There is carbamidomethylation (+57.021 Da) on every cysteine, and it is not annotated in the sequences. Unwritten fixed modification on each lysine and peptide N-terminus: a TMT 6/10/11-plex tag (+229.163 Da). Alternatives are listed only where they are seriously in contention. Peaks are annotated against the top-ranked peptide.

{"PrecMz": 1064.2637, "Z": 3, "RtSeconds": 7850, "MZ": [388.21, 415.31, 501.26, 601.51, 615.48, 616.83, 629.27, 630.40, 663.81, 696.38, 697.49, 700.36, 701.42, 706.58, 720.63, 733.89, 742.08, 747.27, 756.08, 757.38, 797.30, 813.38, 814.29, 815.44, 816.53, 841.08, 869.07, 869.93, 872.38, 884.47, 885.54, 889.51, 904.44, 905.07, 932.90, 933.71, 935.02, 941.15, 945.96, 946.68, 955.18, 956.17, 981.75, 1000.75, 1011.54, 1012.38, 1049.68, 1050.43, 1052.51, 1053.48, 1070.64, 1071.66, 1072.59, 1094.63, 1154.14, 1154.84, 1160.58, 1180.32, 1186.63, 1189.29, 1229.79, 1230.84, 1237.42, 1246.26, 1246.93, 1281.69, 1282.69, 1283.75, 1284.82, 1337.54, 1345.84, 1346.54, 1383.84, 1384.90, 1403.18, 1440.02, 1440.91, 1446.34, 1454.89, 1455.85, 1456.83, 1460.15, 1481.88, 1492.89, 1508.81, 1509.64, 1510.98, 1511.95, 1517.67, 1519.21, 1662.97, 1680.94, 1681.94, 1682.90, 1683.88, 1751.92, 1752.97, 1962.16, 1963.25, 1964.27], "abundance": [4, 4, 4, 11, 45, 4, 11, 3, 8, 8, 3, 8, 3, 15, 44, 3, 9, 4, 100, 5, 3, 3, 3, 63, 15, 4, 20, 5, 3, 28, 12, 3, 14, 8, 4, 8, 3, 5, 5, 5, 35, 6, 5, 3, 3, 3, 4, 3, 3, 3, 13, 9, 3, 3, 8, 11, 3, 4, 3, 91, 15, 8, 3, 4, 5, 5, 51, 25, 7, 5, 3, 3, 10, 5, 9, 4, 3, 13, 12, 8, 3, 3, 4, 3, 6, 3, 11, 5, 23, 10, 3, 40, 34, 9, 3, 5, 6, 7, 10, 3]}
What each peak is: 813.38 (y7); 884.47 (y8 +A); 1070.64 (y10 +AD); 1282.69 (y12 +PD); 1383.84 (y13 +T); 1454.89 (y14 +A); 1680.94 (y16 +PE); 841.08 (y16++); 1751.92 (y17 +A); 1962.16 (y19 +PL); 1345.84 (y24++); 388.21 (b2 +AS); 501.26 (b3 +L); 815.44 (b6 +QAD); 872.38 (b7 +G); 1229.79 (b8 +K); 615.48 (b8++); 1440.02 (b10 +PL); 720.63 (b10++); 1510.98 (b11 +A); 756.08 (b11++); 869.07 (b13++ +PE); 904.44 (b14++ +A); 955.18 (b15++ +T); 1154.14 (b19++); 1403.18 (b24++); 1508.81 (b26++ +LV); 1492.89 (b11-H2O); 601.51 (a4); 629.27 (y5 or b4); 816.53 (b6 isotope); 885.54 (y8 isotope); 1071.66 (y10 isotope); 1230.84 (b8 isotope); 1283.75 (y12 isotope); 1384.90 (y13 isotope); 1440.91 (b10 isotope); 1455.85 (y14 isotope); 1511.95 (b11 isotope); 1681.94 (y16 isotope); 1752.97 (y17 isotope); 1963.25 (y19 isotope)
Plausible peptides:
  ASLQADGKPLAPEATPDADALALELVR	0.99
Mods: only the fixed ones
Explained intensity: 65%
Bonds covered: 15 of 26
Protein's organism: Paratrimastix pyriformis
Neutral mass: 3189.769 Da

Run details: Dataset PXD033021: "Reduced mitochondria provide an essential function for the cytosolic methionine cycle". Sample: Paratrimastix pyriformis. Digestion protease: trypsin. Measured on Orbitrap Fusion (CID). Expect fragment mass errors of up to 0.5 m/z.